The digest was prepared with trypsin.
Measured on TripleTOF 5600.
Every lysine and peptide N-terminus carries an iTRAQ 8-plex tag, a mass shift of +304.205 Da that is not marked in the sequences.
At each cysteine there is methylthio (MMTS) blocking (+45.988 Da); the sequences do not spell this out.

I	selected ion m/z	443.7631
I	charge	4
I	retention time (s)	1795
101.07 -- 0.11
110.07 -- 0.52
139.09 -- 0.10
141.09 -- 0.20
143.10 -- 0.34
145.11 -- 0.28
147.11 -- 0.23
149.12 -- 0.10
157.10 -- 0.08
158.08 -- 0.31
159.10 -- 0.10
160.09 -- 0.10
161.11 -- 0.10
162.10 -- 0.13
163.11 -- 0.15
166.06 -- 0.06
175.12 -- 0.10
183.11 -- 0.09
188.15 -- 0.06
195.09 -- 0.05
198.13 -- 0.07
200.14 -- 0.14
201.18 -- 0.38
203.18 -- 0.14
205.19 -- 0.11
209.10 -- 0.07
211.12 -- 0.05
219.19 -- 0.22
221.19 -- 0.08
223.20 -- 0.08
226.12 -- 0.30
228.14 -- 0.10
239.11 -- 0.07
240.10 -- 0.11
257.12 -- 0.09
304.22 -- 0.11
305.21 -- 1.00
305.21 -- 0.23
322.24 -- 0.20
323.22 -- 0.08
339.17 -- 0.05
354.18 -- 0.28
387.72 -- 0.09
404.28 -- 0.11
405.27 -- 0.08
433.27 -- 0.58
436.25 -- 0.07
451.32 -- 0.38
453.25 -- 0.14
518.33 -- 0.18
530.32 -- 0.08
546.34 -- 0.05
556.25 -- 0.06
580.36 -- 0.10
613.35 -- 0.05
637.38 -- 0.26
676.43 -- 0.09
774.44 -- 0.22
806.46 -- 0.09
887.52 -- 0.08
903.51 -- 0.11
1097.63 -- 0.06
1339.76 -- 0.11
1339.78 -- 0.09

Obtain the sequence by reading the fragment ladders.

The precursor m/z of 443.7631 at charge 4+ translates to a neutral mass of 1771.023 Da.

y series, reading in from the C-terminus, initial value water plus a proton (19.018):
y1 451.32: +432.30 = K(+304.21)
y2 580.36: +129.04 = E
y3 637.38: +57.02 = G
y4 774.44: +137.06 = H
y5 887.52: +113.08 = L/I
y? 1339.76: +452.24 = a gap of unknown composition
Taking the last y ion from MH+ leaves 432.27 = Q with the terminal +304.21

In the b series, reading runs from the N-terminus and begins at a proton (1.007):
b1 433.27: +432.26 = Q with the terminal +304.21
b2 530.32: +97.05 = P

Given the precursor mass, the b ion at 530.32 and the y ion at 887.52 break bonds that are 355.20 apart: a gap of unknown composition

Combined: QP<gap 355.20>LHGEK. These steps give only the mass of each gap. I and L are not distinguished.

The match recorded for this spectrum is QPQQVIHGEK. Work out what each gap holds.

The gap of 355.20 is QQV, calculated 355.186.
Total: 1771.020 Da calculated, 1771.023 Da from the precursor.

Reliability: confident, 99%
Fragment ions: Q immonium 101.07, H immonium 110.07, tag ion 305.21, internal PQQ 354.18, y4^2+ 387.72, a1 405.27, b1 433.27, y1 451.32, internal PQQV 453.25, b2 530.32, y2 580.36, y3 637.38, y4 774.44, y5 887.52, y7-17 1097.63, y9 1339.76